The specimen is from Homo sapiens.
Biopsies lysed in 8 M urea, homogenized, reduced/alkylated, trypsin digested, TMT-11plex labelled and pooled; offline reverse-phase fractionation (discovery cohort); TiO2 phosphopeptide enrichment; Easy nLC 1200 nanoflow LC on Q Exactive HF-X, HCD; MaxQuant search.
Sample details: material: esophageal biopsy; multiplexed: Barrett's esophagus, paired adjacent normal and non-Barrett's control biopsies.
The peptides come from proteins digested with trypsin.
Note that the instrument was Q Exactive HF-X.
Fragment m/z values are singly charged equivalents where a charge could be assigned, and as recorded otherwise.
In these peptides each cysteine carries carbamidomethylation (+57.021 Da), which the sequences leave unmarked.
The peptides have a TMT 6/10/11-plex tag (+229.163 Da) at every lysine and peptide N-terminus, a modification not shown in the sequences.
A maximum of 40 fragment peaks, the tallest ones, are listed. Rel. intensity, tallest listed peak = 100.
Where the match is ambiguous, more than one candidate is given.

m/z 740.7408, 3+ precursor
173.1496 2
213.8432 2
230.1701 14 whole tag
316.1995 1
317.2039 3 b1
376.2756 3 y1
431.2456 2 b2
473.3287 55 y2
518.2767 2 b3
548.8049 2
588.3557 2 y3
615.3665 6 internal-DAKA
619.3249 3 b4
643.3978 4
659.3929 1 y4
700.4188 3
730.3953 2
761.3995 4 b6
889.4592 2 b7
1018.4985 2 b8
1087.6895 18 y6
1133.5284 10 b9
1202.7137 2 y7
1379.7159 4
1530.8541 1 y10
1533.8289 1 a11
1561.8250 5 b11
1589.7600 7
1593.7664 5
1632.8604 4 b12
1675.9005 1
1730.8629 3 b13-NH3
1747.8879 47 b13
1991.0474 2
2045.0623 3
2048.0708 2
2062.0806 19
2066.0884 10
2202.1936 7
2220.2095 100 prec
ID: SNSTAAQEDAKADPK (confident, 99%)
PTMs: only the fixed ones
Formula: C85[13C]12H161N22[15N]3O33
Calculated monoisotopic mass: 2219.2002 Da
Mass error: +0.2 ppm
Intensity explained: 79%
Cleavages seen: 13 of 14
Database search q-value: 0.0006
From protein: Zinc finger protein 185 (ZNF185, O15231)
Residues: 388-402
Species: Homo sapiens
Order not fixed by the main ion series: A10-K11